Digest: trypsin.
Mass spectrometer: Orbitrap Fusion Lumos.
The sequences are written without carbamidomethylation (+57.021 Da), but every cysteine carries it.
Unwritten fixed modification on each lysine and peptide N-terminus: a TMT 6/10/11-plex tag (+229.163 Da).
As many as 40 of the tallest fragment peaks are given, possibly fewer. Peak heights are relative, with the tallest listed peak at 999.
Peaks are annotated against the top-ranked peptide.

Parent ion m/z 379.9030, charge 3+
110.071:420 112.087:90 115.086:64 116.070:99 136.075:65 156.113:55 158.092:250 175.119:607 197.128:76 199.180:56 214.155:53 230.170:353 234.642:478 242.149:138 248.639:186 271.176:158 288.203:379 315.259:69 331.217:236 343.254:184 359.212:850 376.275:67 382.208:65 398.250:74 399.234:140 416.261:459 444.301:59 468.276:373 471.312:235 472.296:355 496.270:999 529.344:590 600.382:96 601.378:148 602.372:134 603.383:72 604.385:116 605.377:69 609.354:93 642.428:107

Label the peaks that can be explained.
175.119: y1+, 288.203: y2+, 416.261: y3+, 529.344: y4+, 642.428: y5+, 359.212: b1+, 496.270: b2+, 248.639: b2++, 609.354: b3+, 158.092: y1-NH3+, 271.176: y2-NH3+, 398.250: y3-H2O+, 399.234: y3-NH3+, 331.217: a1+, 468.276: a2+, 214.155: internal-IQ-CO, 242.149: internal-IQ, 110.071: imm(H), 112.087: imm(R-NH3), 230.170: intact tag

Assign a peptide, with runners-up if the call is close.
EHLIQLR (confidence 0.99)

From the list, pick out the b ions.
b1, b2 and b3.

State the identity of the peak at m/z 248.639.
Ion b2++ is the peak at m/z 248.639: the first 2 residues (EH), charge 2+.

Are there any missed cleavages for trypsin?
No missed sites.